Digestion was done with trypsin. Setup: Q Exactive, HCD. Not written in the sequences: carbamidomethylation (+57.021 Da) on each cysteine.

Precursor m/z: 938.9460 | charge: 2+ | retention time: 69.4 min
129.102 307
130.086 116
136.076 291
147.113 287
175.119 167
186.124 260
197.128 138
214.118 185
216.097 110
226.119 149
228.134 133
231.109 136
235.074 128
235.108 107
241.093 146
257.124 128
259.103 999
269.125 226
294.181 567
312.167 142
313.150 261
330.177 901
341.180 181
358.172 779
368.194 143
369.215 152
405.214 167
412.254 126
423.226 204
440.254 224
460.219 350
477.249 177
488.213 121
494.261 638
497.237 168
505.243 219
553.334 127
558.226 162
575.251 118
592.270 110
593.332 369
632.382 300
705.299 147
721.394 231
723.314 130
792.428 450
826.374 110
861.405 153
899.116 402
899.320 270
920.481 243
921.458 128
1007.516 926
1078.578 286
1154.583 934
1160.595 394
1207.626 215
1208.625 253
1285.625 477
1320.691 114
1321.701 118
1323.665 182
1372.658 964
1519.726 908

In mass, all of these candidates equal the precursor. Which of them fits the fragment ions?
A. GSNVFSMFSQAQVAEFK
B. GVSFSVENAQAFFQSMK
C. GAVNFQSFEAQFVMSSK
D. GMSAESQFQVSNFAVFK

A, that is, GSNVFSMFSQAQVAEFK.

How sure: confident
Marked peaks:
129.102 y1-H2O
130.086 y1-NH3
147.113 y1
186.124 internal-NV-CO
214.118 internal-NV
216.097 internal-SQ
228.134 internal-QV
231.109 a3
235.108 internal-FS
241.093 b3-H2O
259.103 b3
294.181 y2
330.177 a4
358.172 b4
405.214 y3-H2O
423.226 y3
477.249 a5
488.213 b5-NH3
494.261 y4
505.243 b5
575.251 b6-NH3
592.270 b6
593.332 y5
705.299 b7-H2O
721.394 y6
723.314 b7
792.428 y7
920.481 y8
1007.516 y9
1154.583 y10
1285.625 y11
1372.658 y12
1519.726 y13